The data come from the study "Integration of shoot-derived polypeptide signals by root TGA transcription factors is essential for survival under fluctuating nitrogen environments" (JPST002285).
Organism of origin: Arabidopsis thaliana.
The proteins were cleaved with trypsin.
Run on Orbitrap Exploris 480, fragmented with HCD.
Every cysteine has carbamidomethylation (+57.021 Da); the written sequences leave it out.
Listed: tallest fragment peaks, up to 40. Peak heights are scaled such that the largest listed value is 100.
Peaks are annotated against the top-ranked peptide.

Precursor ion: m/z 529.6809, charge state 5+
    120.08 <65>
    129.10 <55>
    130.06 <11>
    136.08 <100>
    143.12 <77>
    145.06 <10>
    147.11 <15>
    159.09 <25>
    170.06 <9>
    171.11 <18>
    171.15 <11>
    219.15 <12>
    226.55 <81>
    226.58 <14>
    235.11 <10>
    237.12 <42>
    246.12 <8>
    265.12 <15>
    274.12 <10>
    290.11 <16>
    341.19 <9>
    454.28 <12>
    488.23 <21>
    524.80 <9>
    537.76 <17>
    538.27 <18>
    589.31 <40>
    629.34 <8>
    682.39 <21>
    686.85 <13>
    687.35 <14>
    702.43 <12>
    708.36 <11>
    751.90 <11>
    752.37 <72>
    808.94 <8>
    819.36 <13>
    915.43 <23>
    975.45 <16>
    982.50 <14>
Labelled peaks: 147.11 y1 | 819.36 y6 | 975.45 y8 | 488.23 y8^2 | 537.76 y9^2 | 129.10 y1-H2O | 120.08 immonium F | 136.08 immonium Y | 538.27 y9^2 M+1
Ranked matches: {"KVVISAPSKDAPMFVVGVNEHEYK": "60%", "another sequence or form": "40%"}
Measured neutral mass: 2643.368 Da